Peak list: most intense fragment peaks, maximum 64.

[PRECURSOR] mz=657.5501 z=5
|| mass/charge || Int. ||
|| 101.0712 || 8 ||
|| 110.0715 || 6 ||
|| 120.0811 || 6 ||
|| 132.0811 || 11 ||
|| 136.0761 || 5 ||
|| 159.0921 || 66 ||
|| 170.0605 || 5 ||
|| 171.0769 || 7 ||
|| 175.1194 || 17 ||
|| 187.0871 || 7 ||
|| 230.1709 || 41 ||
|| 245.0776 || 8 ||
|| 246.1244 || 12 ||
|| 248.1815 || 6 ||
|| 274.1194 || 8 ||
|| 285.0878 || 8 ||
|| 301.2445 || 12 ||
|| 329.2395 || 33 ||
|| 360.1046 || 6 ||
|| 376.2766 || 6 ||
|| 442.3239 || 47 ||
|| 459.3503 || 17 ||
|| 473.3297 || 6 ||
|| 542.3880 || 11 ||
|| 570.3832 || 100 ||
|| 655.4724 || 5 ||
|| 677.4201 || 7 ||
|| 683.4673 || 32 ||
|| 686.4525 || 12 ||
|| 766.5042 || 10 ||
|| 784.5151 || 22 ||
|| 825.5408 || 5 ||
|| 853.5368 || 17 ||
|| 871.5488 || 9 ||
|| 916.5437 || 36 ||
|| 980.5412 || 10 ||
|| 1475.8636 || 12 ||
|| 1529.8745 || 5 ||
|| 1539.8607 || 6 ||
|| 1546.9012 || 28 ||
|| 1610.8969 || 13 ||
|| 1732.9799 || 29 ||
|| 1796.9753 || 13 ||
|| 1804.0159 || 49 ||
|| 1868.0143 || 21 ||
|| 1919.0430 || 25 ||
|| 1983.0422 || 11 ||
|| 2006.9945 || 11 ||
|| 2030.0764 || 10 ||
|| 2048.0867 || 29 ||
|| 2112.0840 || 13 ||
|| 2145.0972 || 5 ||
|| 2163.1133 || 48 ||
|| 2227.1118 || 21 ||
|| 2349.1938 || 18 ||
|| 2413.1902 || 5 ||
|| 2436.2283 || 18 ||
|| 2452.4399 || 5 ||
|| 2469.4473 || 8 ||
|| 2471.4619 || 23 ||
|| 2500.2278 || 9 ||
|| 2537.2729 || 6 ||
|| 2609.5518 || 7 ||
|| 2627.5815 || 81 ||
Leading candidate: [TMT6plex]-VLQLTSWDEDAWASK[TMT6plex]DTEAM[Oxidation]K[TMT6plex]R (secure, 99%)
Modified residues: a TMT 6/10/11-plex tag on the N-terminus, a TMT 6/10/11-plex tag on K15, oxidation on M20 and a TMT 6/10/11-plex tag on K21 | Chemical formula: C136[13C]12H234N33[15N]3O45S | Theoretical neutral mass: 3282.7163 Da | Error: -0.7 ppm | Share of listed intensity explained: 78% | Bonds covered: 15 of 21 | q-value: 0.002 | Species: Homo sapiens | Residues the ladder does not order: S14-D16, T17-K21
Annotation:
- 175.1194: y1
- 980.5412: y6
- 1539.8607: y9
- 1610.8969: y10
- 1796.9753: y11
- 1868.0143: y12
- 1983.0422: y13
- 2112.0840: y14
- 2227.1118: y15
- 2413.1902: y16
- 2500.2278: y17
- 329.2395: b1
- 442.3239: b2
- 570.3832: b3
- 683.4673: b4
- 784.5151: b5
- 871.5488: b6
- 686.4525: y4-64
- 916.5437: y6-64
- 1475.8636: y9-64
- 1546.9012: y10-64
- 1732.9799: y11-64
- 1804.0159: y12-64
- 1919.0430: y13-64
- 2048.0867: y14-64
- 2163.1133: y15-64
- 2349.1938: y16-64
- 2436.2283: y17-64
- 2537.2729: y18-64
- 766.5042: b5-18
- 853.5368: b6-18
- 301.2445: a1
- 542.3880: a3
- 655.4724: a4
- 245.0776: int(DE)
- 246.1244: int(SW-28)
- 274.1194: int(SW)
- 360.1046: int(DED)
- 101.0712: Q immonium
- 159.0921: W immonium
- 230.1709: intact tag

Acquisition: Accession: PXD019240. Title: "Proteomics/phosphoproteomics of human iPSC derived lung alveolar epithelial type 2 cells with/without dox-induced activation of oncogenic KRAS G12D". The sample under study is from Homo sapiens. Experimental condition: strain: iPSC line with NKX2-1 GFP and SFTPC tdTomato reporters; material: iPSC-derived alveolar epithelial type 2 cells; genotype: doxycycline-inducible KRAS G12D in AAVS1; extract: whole proteome; tmt mix: doxycycline vs vehicle. enzyme=trypsin. Spectra from Q Exactive HF-X. Fragment peaks have been charge-reduced to 1+ wherever their charge could be determined.